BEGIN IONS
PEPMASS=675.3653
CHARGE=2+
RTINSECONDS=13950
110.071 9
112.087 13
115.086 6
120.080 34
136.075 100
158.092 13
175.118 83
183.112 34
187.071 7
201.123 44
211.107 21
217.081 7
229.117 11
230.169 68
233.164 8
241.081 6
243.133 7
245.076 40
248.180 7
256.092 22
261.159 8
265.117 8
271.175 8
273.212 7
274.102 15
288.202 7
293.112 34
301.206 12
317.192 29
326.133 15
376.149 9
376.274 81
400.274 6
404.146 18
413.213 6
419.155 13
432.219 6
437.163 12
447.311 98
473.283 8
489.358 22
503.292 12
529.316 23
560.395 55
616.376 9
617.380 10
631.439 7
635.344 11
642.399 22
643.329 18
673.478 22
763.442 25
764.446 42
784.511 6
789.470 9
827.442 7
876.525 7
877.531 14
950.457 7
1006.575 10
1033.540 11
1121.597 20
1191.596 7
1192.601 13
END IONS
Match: (tmt)-AVELFEDAAR
Confidence in the match: 0.99
Monoisotopic mass: 1348.7190 Da
Precursor error: -2.2 ppm
Explained intensity: 26%
Protein: Uncharacterized protein (CHLRE_02g099150v5, A8I1Y7)
Position in protein: 173-182
Species: Chlamydomonas reinhardtii
Stretches of unproven order: none
Identified fragments: y1 175.12 | tag ion 230.17 | imm(F) 120.08 | y3 317.19 | b3 529.32 | b4 642.40 | imm(R-NH3) 112.09 | y1-NH3 158.09 | b1 301.21 | b7 1033.54 | b5 789.47 | a1 273.21 | y8 950.46 | y4 432.22 | b2 400.27

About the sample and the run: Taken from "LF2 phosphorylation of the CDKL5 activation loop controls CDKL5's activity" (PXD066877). Taxon: Chlamydomonas reinhardtii. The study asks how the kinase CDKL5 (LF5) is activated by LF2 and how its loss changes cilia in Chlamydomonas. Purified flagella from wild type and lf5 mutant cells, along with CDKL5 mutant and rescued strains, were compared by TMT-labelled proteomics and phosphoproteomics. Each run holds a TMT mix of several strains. The sample: method: TMT 6-plex, Q Exactive Plus. The digest was prepared with trypsin. MS2 fragmentation method: HCD.